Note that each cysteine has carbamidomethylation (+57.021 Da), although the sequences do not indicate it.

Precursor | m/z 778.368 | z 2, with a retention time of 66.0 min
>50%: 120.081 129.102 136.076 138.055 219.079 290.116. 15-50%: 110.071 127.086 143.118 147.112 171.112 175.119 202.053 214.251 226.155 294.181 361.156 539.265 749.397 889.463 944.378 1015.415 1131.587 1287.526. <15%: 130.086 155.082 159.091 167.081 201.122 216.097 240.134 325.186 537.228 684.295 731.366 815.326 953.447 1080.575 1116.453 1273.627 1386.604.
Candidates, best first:
* AM(ox)AALEGM(ox)PINMFK: 99%
Modified residues: oxidation on M2 and oxidation on M8
Chemical formula: C67H110N16O20S3
Share of listed intensity explained: 44%
Backbone bonds with an ion: 8 of 13
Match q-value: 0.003
Species: Dreissena polymorpha
Measured neutral mass: 1554.721 Da
Order not fixed by the main ion series: A1-M2, L5-E6, G7-M8, P9-I10, N11-M12
Labelled peaks:
147.112: y1
294.181: y2
539.265: y4
749.397: y6
953.447: y8
219.079: b2
290.116: b3
361.156: b4
129.102: y1-H2O
130.086: y1-NH3
889.463: y8-CH4SO
1131.587: y10-CH4SO
155.082: b2-CH4SO
325.186: internal-PIN
120.081: F immonium
Likely interfering peptide: AVVGNTAEMFCMAR (2+), giving b2 171.112, y1 175.119, y4 537.228, y5 684.295, y7 944.378, y8 1015.415, y11 1287.526

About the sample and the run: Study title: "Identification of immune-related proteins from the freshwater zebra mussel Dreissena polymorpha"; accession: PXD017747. Species: Dreissena polymorpha. The protease used was trypsin. Data acquired on Q Exactive HF.